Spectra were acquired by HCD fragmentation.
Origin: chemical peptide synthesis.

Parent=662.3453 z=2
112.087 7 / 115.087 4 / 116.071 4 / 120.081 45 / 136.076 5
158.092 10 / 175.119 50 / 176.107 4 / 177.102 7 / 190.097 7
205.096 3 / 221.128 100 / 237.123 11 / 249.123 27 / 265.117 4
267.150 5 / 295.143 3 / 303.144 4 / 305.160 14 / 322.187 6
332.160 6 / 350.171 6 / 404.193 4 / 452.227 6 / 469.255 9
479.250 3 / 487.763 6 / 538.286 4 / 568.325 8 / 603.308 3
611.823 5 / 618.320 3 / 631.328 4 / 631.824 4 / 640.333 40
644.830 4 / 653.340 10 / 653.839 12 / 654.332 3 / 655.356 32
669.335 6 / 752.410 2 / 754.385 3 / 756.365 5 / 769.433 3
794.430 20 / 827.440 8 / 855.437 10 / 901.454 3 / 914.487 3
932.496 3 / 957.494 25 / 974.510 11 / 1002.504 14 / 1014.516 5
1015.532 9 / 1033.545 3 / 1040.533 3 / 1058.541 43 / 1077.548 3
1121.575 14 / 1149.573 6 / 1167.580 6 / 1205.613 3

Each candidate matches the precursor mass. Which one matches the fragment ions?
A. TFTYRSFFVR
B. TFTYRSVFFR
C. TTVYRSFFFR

Candidate B: TFTYRSVFFR.

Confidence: confident
Annotation: 221.13 = a2 | 175.12 = y1 | 120.08 = immonium F | 1058.54 = y8-NH3 | 655.36 = y5 | 249.12 = b2 | 957.49 = y7-NH3 | 794.43 = y6-NH3 | 1121.58 = a9 | 1002.50 = b8 | 305.16 = y2-NH3 | 653.84 = prec-H2O++ isotope | 974.51 = a8 | 237.12 = TY-CO internal | 855.44 = b7 | 158.09 = y1-NH3 | 653.34 = prec-H2O++ | 469.26 = y3 | 568.33 = y4 | 827.44 = a7 | 112.09 = immonium R-NH3 | 322.19 = y2 | 452.23 = y3-NH3 | 332.16 = b3-H2O | 350.17 = b3 | 487.76 = y7++ | 1149.57 = b9 | 669.34 = b5 | 136.08 = immonium Y | 267.15 = FF-CO internal | 756.37 = b6 | 611.82 = y9++ | 265.12 = TY internal | 538.29 = y8++ | 479.25 = y7-NH3++ | 1205.61 = y9-NH3 | 603.31 = y9-NH3++ | 295.14 = FF internal